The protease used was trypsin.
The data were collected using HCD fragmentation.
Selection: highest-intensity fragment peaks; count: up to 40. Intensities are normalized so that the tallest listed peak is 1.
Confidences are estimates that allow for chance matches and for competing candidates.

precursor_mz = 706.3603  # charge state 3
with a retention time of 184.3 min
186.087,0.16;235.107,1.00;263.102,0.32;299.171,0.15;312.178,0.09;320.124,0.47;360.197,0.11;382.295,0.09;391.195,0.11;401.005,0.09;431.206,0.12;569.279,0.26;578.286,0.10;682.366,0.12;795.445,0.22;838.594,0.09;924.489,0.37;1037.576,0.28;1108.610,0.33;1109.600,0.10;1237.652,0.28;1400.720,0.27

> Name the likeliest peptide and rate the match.
DFGVANIYEAIELLQEHR, high

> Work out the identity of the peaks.
y2 312.178
y4 569.279
y5 682.366
y6 795.445
y7 924.489
y8 1037.576
y9 1108.610
y10 1237.652
y11 1400.720
b2 263.102
b3 320.124
a2 235.107
int. AN 186.087
int. ANI 299.171
int. NIY 391.195

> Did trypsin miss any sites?
Count: 0.